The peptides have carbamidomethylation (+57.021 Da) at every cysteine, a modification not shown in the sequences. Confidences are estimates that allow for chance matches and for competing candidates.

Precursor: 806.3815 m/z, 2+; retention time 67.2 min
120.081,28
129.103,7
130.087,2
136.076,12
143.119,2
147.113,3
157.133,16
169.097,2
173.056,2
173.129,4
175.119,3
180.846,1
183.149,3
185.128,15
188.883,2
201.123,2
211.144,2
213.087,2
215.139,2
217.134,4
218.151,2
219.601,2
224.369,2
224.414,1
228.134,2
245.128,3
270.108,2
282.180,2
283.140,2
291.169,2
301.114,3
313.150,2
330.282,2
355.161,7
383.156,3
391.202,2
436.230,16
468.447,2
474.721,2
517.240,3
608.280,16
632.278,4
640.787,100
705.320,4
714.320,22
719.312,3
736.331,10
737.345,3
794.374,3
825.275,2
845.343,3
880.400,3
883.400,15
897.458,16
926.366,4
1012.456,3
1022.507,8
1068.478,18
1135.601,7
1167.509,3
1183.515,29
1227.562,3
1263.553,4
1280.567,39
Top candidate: AIFPN[Deamidated]GQFQGDNFR
Confidence: 0.98
Modified residues: deamidation on N5
Precursor mass error: +0.4 ppm
Bonds covered: 9 of 13
Protein: E3 ubiquitin-protein ligase CBL-B (CBLB, Q13191)
Location: 159-172
Residues the ladder does not order: A1-I2, G6-Q7, G10-D11, N12-F13
Peak assignments: {"y1": 175.119, "y3": 436.230, "y5": 608.280, "y6": 736.331, "y7": 883.400, "y9": 1068.478, "y10": 1183.515, "y11": 1280.567, "y11^2": 640.787, "y12^2": 714.320, "b2": 185.128, "y6-NH3": 719.312, "y11-NH3^2": 632.278, "y12-H2O^2": 705.320, "a2": 157.133, "int(N[Deamidated]G)": 173.056, "int(PN[Deamidated])": 213.087, "int(FP-CO)": 217.134, "int(FP)": 245.128, "int(PN[Deamidated]G)": 270.108, "int(N[Deamidated]GQ)": 301.114, "imm(F)": 120.081}

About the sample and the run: Sample: Homo sapiens. Sample conditions: material: cells; genotype: EGFR S1039A; extract: EGFR immunoprecipitate; method: AP-MS, Q Exactive. The peptides result from digestion with trypsin. How were the ions fragmented? By HCD.